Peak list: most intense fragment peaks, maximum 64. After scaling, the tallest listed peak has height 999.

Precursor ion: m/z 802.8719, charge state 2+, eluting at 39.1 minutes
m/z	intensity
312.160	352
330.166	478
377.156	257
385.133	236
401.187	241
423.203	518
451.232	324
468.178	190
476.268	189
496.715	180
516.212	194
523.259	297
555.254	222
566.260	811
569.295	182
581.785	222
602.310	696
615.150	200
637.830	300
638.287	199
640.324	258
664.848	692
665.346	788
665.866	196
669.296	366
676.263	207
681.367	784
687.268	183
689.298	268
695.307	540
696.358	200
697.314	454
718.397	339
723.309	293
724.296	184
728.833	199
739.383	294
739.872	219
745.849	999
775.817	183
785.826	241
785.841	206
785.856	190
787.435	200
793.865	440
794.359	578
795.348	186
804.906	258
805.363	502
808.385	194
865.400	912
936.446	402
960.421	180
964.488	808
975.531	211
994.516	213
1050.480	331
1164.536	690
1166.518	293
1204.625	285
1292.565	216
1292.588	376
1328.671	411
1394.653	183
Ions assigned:
mz,ion
423.203,b4-H2O
451.232,y3
555.254,b5
566.260,y4
638.287,y11-NH3++
669.296,b6
695.307,y5
697.314,y12++
723.309,b7-NH3
745.849,y13++
793.865,precursor-H2O++
794.359,precursor-NH3++
808.385,y6
865.400,y7
936.446,y8
1050.480,y9
1164.536,y10
1292.588,y11
Match: NPTQNNAGLEDFER
Conf.: almost certain
Modifications: none
Chemical formula: C66H101N21O26
Calculated monoisotopic mass: 1603.7227 Da
Matched intensity: 39%
Cleavages seen: 11 of 13
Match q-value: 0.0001
Observed mass: 1603.729 Da
Peptide ends: one end was not made by the enzyme

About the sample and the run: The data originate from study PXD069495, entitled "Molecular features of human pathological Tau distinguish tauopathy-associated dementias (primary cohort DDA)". Biological source: Homo sapiens. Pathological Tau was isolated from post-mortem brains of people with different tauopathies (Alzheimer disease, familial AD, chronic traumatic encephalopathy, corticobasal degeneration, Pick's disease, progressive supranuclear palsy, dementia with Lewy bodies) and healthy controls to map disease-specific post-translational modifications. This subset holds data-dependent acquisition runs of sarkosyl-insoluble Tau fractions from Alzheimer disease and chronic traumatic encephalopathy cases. enzyme=trypsin. The experiment used timsTOF Pro as its mass spectrometer.